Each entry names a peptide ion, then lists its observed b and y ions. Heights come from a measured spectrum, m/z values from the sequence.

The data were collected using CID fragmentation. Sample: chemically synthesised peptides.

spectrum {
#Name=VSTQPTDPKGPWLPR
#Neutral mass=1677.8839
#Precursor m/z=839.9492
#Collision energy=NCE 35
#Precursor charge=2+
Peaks
pic 272.172 intensité 2 y2
pic 385.256 intensité 2 y3
pic 416.214 intensité 5 b4
pic 475.782 intensité 3 y8^2
pic 632.346 intensité 21 y11^2
pic 668.388 intensité 4 y5
pic 696.375 intensité 2 y12^2
pic 725.409 intensité 11 y6
pic 729.341 intensité 35 b7
pic 746.899 intensité 9 y13^2
pic 790.415 intensité 5 y14^2
pic 950.557 intensité 100 y8
pic 954.489 intensité 2 b9
pic 1011.511 intensité 2 b10
pic 1065.584 intensité 2 y9
pic 1166.632 intensité 2 y10
pic 1263.684 intensité 20 y11
pic 1407.727 intensité 3 b13
}

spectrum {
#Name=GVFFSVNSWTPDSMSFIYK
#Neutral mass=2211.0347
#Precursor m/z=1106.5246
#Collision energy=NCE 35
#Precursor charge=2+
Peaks
pic 310.176 intensité 1 y2
pic 423.260 intensité 7 y3
pic 451.234 intensité 2 b4
pic 538.266 intensité 5 b5
pic 544.260 intensité 1 y9^2
pic 570.329 intensité 6 y4
pic 637.334 intensité 5 b6
pic 657.361 intensité 12 y5
pic 751.377 intensité 4 b7
pic 788.401 intensité 4 y6
pic 837.895 intensité 2 y14^2
pic 838.409 intensité 8 b8
pic 875.433 intensité 11 y7
pic 881.411 intensité 2 y15^2
pic 954.945 intensité 8 y16^2
pic 990.460 intensité 31 y8
pic 1024.489 intensité 15 b9
pic 1028.480 intensité 12 y17^2
pic 1078.014 intensité 1 y18^2
pic 1087.513 intensité 100 y9
pic 1125.536 intensité 12 b10
pic 1188.561 intensité 77 y10
pic 1222.589 intensité 3 b11
pic 1337.616 intensité 3 b12
pic 1374.640 intensité 25 y11
pic 1424.648 intensité 3 b13
pic 1461.672 intensité 13 y12
pic 1555.689 intensité 4 b14
pic 1575.715 intensité 20 y13
pic 1642.721 intensité 2 b15
pic 1674.783 intensité 4 y14
pic 1761.815 intensité 3 y15
pic 1789.789 intensité 2 b16
pic 1902.873 intensité 5 b17
}

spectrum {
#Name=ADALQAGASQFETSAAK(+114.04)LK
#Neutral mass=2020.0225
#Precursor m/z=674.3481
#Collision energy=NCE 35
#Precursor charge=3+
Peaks
pic 258.108 intensité 15 b3
pic 260.197 intensité 2 y2
pic 371.193 intensité 16 b4
pic 416.748 intensité 17 y7^2
pic 481.269 intensité 7 y8^2
pic 499.251 intensité 15 b5
pic 502.335 intensité 7 y3
pic 554.803 intensité 4 y9^2
pic 570.288 intensité 19 b6
pic 573.372 intensité 12 y4
pic 618.833 intensité 4 y10^2
pic 627.310 intensité 6 b7
pic 644.409 intensité 9 y5
pic 662.349 intensité 20 y11^2
pic 697.867 intensité 18 y12^2
pic 698.347 intensité 11 b8
pic 726.378 intensité 78 y13^2
pic 731.441 intensité 7 y6
pic 761.897 intensité 100 y14^2
pic 785.379 intensité 2 b9
pic 825.926 intensité 85 y15^2
pic 832.489 intensité 8 y7
pic 881.424 intensité 5 b17^2
pic 882.468 intensité 35 y16^2
pic 913.437 intensité 4 b10
pic 917.987 intensité 34 y17^2
pic 937.966 intensité 4 b18^2
pic 961.531 intensité 3 y8
pic 975.500 intensité 3 y18^2
pic 1060.506 intensité 1 b11
pic 1108.600 intensité 2 y9
}

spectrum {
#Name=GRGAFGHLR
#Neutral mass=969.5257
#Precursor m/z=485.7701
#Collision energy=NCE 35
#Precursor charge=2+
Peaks
pic 171.598 intensité 2 b4^2
pic 175.119 intensité 45 y1
pic 214.130 intensité 15 b2
pic 241.645 intensité 2 y4^2
pic 245.132 intensité 2 b5^2
pic 271.151 intensité 9 b3
pic 273.643 intensité 4 b6^2
pic 288.203 intensité 12 y2
pic 315.180 intensité 3 y5^2
pic 342.188 intensité 29 b4
pic 350.698 intensité 90 y6^2
pic 379.209 intensité 8 y7^2
pic 398.714 intensité 19 b8^2
pic 425.262 intensité 9 y3
pic 457.259 intensité 100 y8^2
pic 482.283 intensité 1 y4
pic 489.257 intensité 1 b5
pic 546.278 intensité 7 b6
pic 629.352 intensité 20 y5
pic 683.337 intensité 18 b7
pic 700.389 intensité 8 y6
pic 757.410 intensité 27 y7
pic 796.421 intensité 28 b8
}

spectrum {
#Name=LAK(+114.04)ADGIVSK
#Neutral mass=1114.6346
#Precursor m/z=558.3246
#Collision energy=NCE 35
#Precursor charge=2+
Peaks
pic 185.128 intensité 2 b2
pic 234.145 intensité 9 y2
pic 333.213 intensité 6 y3
pic 392.222 intensité 1 b7^2
pic 427.266 intensité 48 b3
pic 441.756 intensité 2 b8^2
pic 446.297 intensité 8 y4
pic 466.264 intensité 100 y8^2
pic 485.272 intensité 4 b9^2
pic 498.303 intensité 30 b4
pic 501.783 intensité 66 y9^2
pic 503.319 intensité 18 y5
pic 613.330 intensité 7 b5
pic 618.346 intensité 55 y6
pic 670.352 intensité 5 b6
pic 689.383 intensité 63 y7
pic 783.436 intensité 6 b7
pic 882.504 intensité 10 b8
pic 931.521 intensité 10 y8
pic 969.536 intensité 5 b9
pic 1002.558 intensité 1 y9
}

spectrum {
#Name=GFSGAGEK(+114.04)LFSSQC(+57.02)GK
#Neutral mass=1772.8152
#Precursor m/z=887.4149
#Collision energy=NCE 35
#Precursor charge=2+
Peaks
pic 292.129 intensité 1 b3
pic 364.165 intensité 19 y3
pic 420.188 intensité 4 b5
pic 477.209 intensité 2 b6
pic 492.223 intensité 7 y4
pic 554.775 intensité 1 b10^2
pic 579.255 intensité 37 y5
pic 584.793 intensité 4 y9^2
pic 598.291 intensité 1 b11^2
pic 606.252 intensité 5 b7
pic 641.807 intensité 4 b12^2
pic 649.314 intensité 4 y10^2
pic 666.288 intensité 92 y6
pic 677.825 intensité 19 y11^2
pic 705.836 intensité 4 b13^2
pic 713.343 intensité 14 y12^2
pic 741.854 intensité 39 y13^2
pic 785.851 intensité 66 b14^2
pic 813.356 intensité 100 y7
pic 814.362 intensité 26 b15^2
pic 848.390 intensité 30 b8
pic 858.904 intensité 22 y15^2
pic 926.440 intensité 59 y8
pic 961.474 intensité 37 b9
pic 1108.542 intensité 46 b10
pic 1168.578 intensité 35 y9
pic 1195.574 intensité 23 b11
pic 1282.606 intensité 9 b12
pic 1297.620 intensité 10 y10
pic 1354.642 intensité 36 y11
pic 1410.665 intensité 11 b13
pic 1425.679 intensité 3 y12
pic 1482.701 intensité 4 y13
pic 1569.733 intensité 2 y14
pic 1570.695 intensité 8 b14
}

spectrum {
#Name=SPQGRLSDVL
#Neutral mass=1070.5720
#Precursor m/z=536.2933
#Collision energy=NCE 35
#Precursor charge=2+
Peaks
pic 185.092 intensité 2 b2
pic 231.170 intensité 5 y2
pic 320.182 intensité 2 b6^2
pic 346.197 intensité 1 y3
pic 370.172 intensité 1 b4
pic 421.212 intensité 35 b8^2
pic 433.229 intensité 1 y4
pic 444.251 intensité 12 y8^2
pic 470.746 intensité 100 b9^2
pic 492.777 intensité 17 y9^2
pic 526.273 intensité 5 b5
pic 639.357 intensité 7 b6
pic 702.414 intensité 1 y6
pic 726.389 intensité 9 b7
pic 759.436 intensité 15 y7
pic 841.416 intensité 18 b8
pic 887.495 intensité 7 y8
pic 940.485 intensité 11 b9
}